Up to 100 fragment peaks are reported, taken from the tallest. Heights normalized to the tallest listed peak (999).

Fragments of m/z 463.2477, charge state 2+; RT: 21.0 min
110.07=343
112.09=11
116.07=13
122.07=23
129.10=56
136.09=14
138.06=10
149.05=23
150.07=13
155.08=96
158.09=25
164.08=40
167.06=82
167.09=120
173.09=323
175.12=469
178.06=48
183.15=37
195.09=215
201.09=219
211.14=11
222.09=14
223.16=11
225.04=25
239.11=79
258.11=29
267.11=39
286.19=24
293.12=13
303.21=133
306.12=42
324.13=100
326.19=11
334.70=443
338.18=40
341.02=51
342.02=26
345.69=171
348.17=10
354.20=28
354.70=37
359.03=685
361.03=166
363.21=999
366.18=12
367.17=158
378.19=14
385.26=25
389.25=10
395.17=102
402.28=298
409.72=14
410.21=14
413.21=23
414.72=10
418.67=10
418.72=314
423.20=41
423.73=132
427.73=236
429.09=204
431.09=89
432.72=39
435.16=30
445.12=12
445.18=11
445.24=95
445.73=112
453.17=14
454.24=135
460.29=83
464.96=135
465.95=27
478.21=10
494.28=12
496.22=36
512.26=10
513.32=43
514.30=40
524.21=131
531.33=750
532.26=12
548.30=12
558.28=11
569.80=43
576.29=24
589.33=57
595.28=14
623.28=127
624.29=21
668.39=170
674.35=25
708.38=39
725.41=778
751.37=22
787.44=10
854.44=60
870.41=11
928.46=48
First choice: AEGHEVKR
Probability correct: 99%
Runners-up: -
Modifications: none
Formula: C38H64N14O13
Explained intensity: 70%
Order not shown by the fragments: none
Explained peaks:
y6²⁺ 363.21
y6 725.41
y4 531.33
y1 175.12
y5²⁺ 334.70
imm H 110.07
a2 173.09
y7-H2O²⁺ 418.72
y3 402.28
y7²⁺ 427.73
b2 201.09
GH internal 195.09
y5 668.39
a4 367.17
parent-H2O²⁺ 454.24
y2 303.21
b5 524.21
b6 623.28
GH-CO internal 167.09
b4 395.17
EGH internal 324.13
y7 854.44
y4-H2O 513.32
EGH-H2O internal 306.12
GHEV internal 423.20
y4-NH3 514.30
HE internal 267.11
y6-NH3 708.38
y6-NH3²⁺ 354.70
a5 496.22
b3 258.11
y6-H2O²⁺ 354.20
y1-NH3 158.09
y3-NH3 385.26
y2-NH3 286.19
b7 751.37
EGHE internal 453.17
a6 595.28
HEVK internal 494.28
HEV internal 366.18
y5-NH3²⁺ 326.19
imm R-NH3 112.09
HEV-H2O internal 348.17
Likely also present: THVTHHLVSDHEATLR, 4+, precursor 463.99. Ions: b2 239.11, b3 338.18, y3 389.25, y4 460.29, b5 576.29, y5 589.33

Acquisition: Sample: Homo sapiens. Tandem mass spectra were obtained by HCD.